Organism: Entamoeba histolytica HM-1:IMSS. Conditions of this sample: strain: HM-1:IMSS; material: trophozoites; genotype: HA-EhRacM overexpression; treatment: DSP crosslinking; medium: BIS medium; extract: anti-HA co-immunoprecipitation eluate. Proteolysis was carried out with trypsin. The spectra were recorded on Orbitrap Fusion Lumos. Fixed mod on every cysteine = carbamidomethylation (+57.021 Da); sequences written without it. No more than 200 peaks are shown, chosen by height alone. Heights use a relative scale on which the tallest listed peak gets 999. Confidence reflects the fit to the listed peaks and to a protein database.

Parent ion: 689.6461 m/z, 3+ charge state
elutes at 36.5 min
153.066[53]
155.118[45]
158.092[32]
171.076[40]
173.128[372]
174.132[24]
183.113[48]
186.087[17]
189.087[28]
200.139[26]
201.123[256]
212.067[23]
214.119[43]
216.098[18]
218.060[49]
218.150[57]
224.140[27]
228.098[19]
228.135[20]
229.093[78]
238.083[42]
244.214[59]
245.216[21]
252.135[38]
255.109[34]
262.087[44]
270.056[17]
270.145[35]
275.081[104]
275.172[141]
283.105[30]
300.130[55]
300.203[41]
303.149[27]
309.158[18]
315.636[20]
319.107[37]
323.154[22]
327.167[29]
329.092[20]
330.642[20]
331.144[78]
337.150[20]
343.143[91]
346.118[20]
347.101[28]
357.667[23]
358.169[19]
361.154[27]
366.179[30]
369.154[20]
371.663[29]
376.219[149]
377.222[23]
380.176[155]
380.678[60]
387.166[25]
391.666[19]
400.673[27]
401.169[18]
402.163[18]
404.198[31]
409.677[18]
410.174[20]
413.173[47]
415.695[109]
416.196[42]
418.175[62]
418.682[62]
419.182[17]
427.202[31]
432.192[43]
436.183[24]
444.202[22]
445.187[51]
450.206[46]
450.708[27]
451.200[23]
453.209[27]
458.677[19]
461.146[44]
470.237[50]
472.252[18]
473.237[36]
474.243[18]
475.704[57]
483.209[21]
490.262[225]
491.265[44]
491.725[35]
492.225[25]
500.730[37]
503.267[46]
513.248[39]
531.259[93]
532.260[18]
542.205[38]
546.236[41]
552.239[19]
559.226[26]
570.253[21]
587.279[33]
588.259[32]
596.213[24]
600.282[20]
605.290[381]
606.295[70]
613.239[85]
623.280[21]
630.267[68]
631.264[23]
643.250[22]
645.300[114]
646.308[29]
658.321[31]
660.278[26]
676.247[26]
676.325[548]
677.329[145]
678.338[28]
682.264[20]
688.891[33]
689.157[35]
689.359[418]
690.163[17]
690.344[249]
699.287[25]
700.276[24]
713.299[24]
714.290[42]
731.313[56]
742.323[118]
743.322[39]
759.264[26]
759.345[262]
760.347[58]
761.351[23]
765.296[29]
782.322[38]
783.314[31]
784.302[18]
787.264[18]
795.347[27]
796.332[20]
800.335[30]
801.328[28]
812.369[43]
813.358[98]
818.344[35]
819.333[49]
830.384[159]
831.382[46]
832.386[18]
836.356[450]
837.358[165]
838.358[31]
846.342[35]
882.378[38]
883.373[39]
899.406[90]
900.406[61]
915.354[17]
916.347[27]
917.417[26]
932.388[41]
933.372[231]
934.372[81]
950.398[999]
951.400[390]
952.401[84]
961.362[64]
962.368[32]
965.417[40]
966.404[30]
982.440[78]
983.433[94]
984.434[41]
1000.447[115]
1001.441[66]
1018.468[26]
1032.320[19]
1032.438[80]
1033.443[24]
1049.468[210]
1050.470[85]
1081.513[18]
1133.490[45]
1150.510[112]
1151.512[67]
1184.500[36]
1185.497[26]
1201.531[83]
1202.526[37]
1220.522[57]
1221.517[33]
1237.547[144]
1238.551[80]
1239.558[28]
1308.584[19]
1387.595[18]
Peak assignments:
158.092  internal NA-CO
171.076  internal ST-H2O
173.128  a2+
174.132  a2+ isotope
183.113  b2-H2O+
186.087  internal NA
189.087  internal ST
200.139  y2-H2O+
201.123  b2+
214.119  internal VN
216.098  internal NT
218.060  internal CG
218.150  y2+
228.135  internal LN
229.093  internal NN
262.087  internal TC
275.081  internal NC
275.172  y3+
300.130  internal NNA
303.149  y6++
319.107  internal TCG
331.144  internal CGL
343.143  b3-H2O+
346.118  internal NCA
347.101  internal CAD
361.154  b3+
376.219  y4+
377.222  y4+ isotope
402.163  internal ADNT
409.677  y8-H2O++
418.175  b4+
418.682  y8++
419.182  y8++ isotope
432.192  internal TCGL
445.187  internal CGLN
461.146  internal NCAD
472.252  y5-H2O+
473.237  y5-NH3+
474.243  y5-NH3+ isotope
475.704  y9++
490.262  y5+
491.265  y5+ isotope
503.267  a5+
513.248  b5-H2O+
531.259  b5+
532.260  b5+ isotope
587.279  y6-H2O+
588.259  y6-NH3+
605.290  y6+
606.295  y6+ isotope
645.300  b6+
646.308  b6+ isotope
658.321  y7-H2O+
676.325  y7+
677.329  y7+ isotope
678.338  y7+ 2nd isotope
742.323  b7-NH3+
743.322  b7-NH3+ isotope
759.345  b7+
760.347  b7+ isotope
761.351  b7+ 2nd isotope
812.369  b8-H2O+
813.358  b8-NH3+
818.344  y8-H2O+
819.333  y8-NH3+
830.384  b8+
831.382  b8+ isotope
832.386  b8+ 2nd isotope
836.356  y8+
837.358  y8+ isotope
838.358  y8+ 2nd isotope
899.406  b9-H2O+
900.406  b9-H2O+ isotope
917.417  b9+
932.388  y9-H2O+
933.372  y9-NH3+
934.372  y9-NH3+ isotope
950.398  y9+
951.400  y9+ isotope
952.401  y9+ 2nd isotope
1000.447  b10-H2O+
1001.441  b10-H2O+ isotope
1018.468  b10+
1032.438  y10-NH3+
1033.443  y10-NH3+ isotope
1049.468  y10+
1050.470  y10+ isotope
1133.490  y11-NH3+
1150.510  y11+
1151.512  y11+ isotope
1220.522  y12-NH3+
1221.517  y12-NH3+ isotope
1237.547  y12+
1238.551  y12+ isotope
1239.558  y12+ 2nd isotope
1308.584  y13+
Potential peptides: {"VTCGLNNASTVNCADNTGAK": "very high"}
Modified residues: only the fixed ones; Theoretical neutral mass: 2065.9157 Da; Mass error: +0.4 ppm; Bond coverage: 17 of 19; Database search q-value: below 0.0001; Protein: 60S ribosomal protein L23, putative (EHI_051710, C4LVB0); Position in protein: 16-35; Taxon: Entamoeba histolytica